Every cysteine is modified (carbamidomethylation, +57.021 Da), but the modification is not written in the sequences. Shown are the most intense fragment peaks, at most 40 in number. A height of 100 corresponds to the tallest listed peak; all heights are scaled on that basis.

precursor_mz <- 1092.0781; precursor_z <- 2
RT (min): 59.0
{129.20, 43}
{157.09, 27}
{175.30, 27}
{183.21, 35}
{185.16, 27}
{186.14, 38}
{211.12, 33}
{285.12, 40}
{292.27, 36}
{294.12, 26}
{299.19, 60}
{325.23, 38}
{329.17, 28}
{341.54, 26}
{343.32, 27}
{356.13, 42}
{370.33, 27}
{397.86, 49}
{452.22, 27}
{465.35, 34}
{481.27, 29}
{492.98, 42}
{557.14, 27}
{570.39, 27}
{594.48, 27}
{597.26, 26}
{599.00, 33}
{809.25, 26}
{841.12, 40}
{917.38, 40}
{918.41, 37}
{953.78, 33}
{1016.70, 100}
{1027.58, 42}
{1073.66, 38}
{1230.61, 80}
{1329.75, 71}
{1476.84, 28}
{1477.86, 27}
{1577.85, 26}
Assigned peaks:
- 175.30: y1 +R
- 917.38: y9
- 1016.70: y10 +V
- 1230.61: y12 +VD
- 1329.75: y13 +V
- 1476.84: y14 +F
- 1577.85: y15 +T
- 185.16: b2 +IA
- 299.19: b3 +N
- 953.78: b9
- 452.22: b5-NH3
- 370.33: a4
- 157.09: a2 or y1-H2O
- 1477.86: y14 M+1
Best hit: IANVAHTFVVDVAQGTQVTGR
Assignment confidence: 99%
Runners-up: none
Mods: none; Formula: C95H155N29O30; Error: -3.6 ppm; Backbone bonds with an ion: 9 of 20; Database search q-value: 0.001; Protein: Proliferation-associated protein 2G4 (PA2G4, Q9UQ80); Taxon: Homo sapiens; Neutral mass: 2182.142 Da; Cleavage: one end was not made by the enzyme

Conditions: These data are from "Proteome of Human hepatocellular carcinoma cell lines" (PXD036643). The sample analysed here came from Homo sapiens. Sample conditions: run type: fraction series; strain: HCCLM3; material: cultured cells; health: hepatocellular carcinoma; medium: DMEM with 10% fetal bovine serum; extract: whole-cell lysate tryptic peptides, high-pH reversed-phase fractionated; fraction: 1. The proteins were cleaved with trypsin. The instrument was Q Exactive HF, and the fragmentation method was HCD. Fragment tolerance: 0.5 m/z.